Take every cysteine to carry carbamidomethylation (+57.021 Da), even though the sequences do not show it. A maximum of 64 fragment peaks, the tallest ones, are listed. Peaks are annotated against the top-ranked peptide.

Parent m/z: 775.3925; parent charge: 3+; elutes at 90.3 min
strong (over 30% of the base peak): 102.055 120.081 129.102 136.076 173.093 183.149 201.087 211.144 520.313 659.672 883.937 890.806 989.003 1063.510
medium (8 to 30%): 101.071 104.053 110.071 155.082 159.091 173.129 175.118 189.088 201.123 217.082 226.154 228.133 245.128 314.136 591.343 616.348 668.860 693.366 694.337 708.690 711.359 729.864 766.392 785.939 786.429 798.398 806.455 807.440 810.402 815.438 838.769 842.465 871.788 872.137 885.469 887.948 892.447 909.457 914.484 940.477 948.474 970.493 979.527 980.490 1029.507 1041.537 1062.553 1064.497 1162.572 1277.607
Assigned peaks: 520.313 is y4, 591.343 is y5, 1063.510 is y10, 1277.607 is y12, 810.402 is y15++, 883.937 is y16++, 940.477 is y17++, 989.003 is y18++, 659.672 is y18+++, 1062.553 is y19++, 708.690 is y19+++, 201.087 is b2, 948.474 is b8, 1162.572 is b10, 129.102 is y1-H2O, 980.490 is y18-NH3++, 173.093 is a2, 102.055 is immonium E, 120.081 is immonium F, 136.076 is immonium Y
Top hit: AEFPIFDKVDVN[Deamidated]GDNAAPLYK
Posterior probability: 0.90
Runners-up: AEFPIFDKVDVNGDN[Deamidated]AAPLYK 0.05
Cleavages seen: 11 of 20
Observed mass: 2323.156 Da
Residues whose order the peaks leave open: A1-E2, D7-K8, N12-A16, P18-K21

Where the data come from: Conditions of this sample: material: tempeh; extract: SDS lysate, S-Trap tryptic peptides. Peptides were produced with trypsin as the protease. Mass spectrometer: Orbitrap Exploris 480. Fragmentation method: HCD.